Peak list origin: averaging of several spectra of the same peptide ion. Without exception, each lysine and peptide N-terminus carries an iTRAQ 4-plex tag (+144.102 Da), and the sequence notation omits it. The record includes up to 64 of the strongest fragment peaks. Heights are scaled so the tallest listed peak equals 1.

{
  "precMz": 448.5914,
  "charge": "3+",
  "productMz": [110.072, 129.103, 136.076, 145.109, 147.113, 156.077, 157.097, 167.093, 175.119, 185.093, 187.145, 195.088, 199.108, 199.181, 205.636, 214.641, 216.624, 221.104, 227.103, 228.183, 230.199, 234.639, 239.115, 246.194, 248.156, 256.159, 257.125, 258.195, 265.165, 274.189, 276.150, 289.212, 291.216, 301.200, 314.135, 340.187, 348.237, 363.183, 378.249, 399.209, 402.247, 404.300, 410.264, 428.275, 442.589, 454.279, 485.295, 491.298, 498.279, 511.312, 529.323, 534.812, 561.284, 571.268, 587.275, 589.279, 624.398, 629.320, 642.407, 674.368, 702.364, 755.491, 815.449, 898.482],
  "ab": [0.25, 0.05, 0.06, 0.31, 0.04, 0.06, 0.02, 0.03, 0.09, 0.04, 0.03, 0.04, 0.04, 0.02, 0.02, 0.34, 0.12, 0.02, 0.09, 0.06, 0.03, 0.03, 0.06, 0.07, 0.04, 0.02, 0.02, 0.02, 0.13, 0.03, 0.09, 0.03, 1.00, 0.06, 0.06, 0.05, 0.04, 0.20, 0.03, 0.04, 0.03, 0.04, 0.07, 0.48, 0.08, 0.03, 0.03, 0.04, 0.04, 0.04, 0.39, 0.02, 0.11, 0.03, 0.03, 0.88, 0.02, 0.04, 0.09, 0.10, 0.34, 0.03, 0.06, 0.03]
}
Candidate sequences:
  MSPELLTHK (99%)
Modified residues: only the fixed ones | Elemental formula: C54[13C]6H102N14[15N]2O16S | Bonds covered: 7 of 8 | Residues the ladder does not order: P3-E4
Peaks accounted for:
110.072,immonium H
145.109,cleaved tag
157.097,internal SP-CO
185.093,internal SP
199.108,internal PE-CO
214.641,y2(2+)
221.104,internal TH-H2O
227.103,internal PE
239.115,internal TH
248.156,a1
256.159,y3-H2O(2+)
265.165,y3(2+)
274.189,y1-NH3
276.150,b1
291.216,y1
314.135,internal SPE
340.187,internal PEL
363.183,b2
378.249,y5(2+)
410.264,y2-H2O
428.275,y2
442.589,prec-H2O(3+)
491.298,y7(2+)
511.312,y3-H2O
529.323,y3
534.812,y8(2+)
561.284,a4
571.268,b4-H2O
589.279,b4
624.398,y4-H2O
642.407,y4
674.368,a5
702.364,b5
755.491,y5
815.449,b6
898.482,b7-H2O

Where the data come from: Material from Plasmodium falciparum was analysed. Fragmentation used: HCD.